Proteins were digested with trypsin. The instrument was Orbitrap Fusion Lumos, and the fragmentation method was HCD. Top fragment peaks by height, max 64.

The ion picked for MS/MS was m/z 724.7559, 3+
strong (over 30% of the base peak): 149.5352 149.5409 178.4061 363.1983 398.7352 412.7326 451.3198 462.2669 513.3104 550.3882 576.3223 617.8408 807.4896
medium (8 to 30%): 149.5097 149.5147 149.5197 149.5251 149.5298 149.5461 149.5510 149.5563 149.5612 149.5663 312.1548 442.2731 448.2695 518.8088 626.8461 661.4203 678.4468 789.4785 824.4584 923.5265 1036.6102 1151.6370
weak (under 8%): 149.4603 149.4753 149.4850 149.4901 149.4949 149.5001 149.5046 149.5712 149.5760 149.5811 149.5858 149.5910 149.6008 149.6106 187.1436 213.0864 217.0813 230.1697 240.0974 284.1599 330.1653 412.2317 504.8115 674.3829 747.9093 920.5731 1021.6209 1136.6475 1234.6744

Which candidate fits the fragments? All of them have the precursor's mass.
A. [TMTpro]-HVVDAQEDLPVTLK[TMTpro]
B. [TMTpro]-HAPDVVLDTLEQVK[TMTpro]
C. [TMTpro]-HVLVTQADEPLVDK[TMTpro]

B. Matching b and y ions: 2 for A, 20 for B and 2 for C.

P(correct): 99%
Labelled peaks: {"int. PD": 213.0864, "int. DT": 217.0813, "int. PDV": 312.1548, "int. LDT": 330.1653, "b4²⁺": 363.1983, "b5²⁺": 412.7326, "b1": 442.2731, "y1": 451.3198, "b6²⁺": 462.2669, "b2": 513.3104, "b7²⁺": 518.8088, "y2": 550.3882, "b8²⁺": 576.3223, "b9-H2O²⁺": 617.8408, "b9²⁺": 626.8461, "y3-NH3": 661.4203, "b10-H2O²⁺": 674.3829, "y3": 678.4468, "b11²⁺": 747.9093, "y4-H2O": 789.4785, "y4": 807.4896, "b5": 824.4584, "y5": 920.5731, "b6": 923.5265, "y6": 1021.6209, "b7": 1036.6102, "y7": 1136.6475, "b8": 1151.6370, "b9-H2O": 1234.6744}